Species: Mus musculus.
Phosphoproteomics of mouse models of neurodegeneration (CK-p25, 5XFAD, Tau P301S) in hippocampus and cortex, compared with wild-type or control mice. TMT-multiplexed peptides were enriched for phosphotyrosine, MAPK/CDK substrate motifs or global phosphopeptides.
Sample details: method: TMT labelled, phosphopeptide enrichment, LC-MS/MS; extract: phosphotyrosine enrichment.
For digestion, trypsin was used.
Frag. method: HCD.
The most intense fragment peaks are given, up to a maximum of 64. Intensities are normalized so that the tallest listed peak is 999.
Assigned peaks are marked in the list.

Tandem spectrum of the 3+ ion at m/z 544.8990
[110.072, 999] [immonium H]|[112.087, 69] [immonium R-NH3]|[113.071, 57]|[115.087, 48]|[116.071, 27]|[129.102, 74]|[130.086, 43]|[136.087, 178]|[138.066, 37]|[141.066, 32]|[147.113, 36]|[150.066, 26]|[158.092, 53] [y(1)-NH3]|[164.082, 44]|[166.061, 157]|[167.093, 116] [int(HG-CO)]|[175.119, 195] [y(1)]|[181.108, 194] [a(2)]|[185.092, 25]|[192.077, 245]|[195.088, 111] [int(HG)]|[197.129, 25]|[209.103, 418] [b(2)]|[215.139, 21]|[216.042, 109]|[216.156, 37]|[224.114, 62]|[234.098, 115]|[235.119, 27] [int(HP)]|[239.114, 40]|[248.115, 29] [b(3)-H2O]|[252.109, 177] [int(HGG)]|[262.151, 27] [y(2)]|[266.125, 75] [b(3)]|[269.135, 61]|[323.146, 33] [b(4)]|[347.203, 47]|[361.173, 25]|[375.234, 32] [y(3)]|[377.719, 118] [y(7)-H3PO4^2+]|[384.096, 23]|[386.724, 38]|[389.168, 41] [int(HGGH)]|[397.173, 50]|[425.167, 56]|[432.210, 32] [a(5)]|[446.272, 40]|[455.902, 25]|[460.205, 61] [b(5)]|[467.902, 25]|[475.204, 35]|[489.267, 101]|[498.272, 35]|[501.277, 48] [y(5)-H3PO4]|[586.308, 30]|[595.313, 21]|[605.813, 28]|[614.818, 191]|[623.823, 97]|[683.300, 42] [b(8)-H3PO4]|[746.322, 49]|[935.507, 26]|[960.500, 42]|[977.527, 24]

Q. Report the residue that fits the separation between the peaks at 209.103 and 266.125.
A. The step is 57.022; glycine (G) has residue mass 57.021 and matches it.

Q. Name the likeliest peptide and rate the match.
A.
- AHGGHPGS[+79.9663]PRGS[+79.9663]LSR: 0.98

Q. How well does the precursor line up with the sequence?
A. The m/z calculates to 544.8979, so the error is +2.0 ppm.

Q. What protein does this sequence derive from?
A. Proline-rich transmembrane protein 2 (Prrt2, E9PUL5), residues 237 to 251.

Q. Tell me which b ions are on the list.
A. b2, b3, b4 and b5.

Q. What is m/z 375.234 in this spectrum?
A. Assignment for m/z 375.234: y(3), i.e. the last 3 residues (LSR), charge 1+.